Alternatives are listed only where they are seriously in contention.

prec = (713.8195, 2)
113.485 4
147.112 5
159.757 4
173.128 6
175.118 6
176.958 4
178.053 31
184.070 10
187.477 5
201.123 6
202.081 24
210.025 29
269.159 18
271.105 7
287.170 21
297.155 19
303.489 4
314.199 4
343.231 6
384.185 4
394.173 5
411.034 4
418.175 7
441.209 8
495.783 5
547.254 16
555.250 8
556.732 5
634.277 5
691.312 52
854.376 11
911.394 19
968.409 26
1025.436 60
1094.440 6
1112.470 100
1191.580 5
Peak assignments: 173.128 (int SI-CO) | 175.118 (y1) | 184.070 (b3-H2O) | 201.123 (int SI) | 202.081 (b3) | 297.155 (b4-H2O) | 384.185 (b5-H2O) | 441.209 (b6-H2O) | 547.254 (y7) | 555.250 (b8-H2O) | 556.732 (y14 2+) | 691.312 (y9) | 854.376 (y10) | 911.394 (y11) | 968.409 (y12) | 1025.436 (y13) | 1094.440 (y14-H2O) | 1112.470 (y14)
Top candidate: GGSISGGGYGSGGGSGGR
Estimated confidence: 0.99
Runners-up: nothing close
Modifications: none
Mass error: +0.8 ppm
Bonds covered: 9 of 17
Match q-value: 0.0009
Source protein: Keratin, type II cytoskeletal 2 epidermal (KRT2, P35908)
Residues the ladder does not order: G1-S3, G10-S11, G12-G17

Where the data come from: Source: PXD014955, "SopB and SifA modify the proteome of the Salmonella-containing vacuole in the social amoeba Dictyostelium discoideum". Species listed for the study: Dictyostelium discoideum and Salmonella enterica subsp. enterica serovar Typhimurium str. 14028S. Conditions of this sample: fraction: gel slice 1. enzyme=trypsin. Measured on Q Exactive (HCD).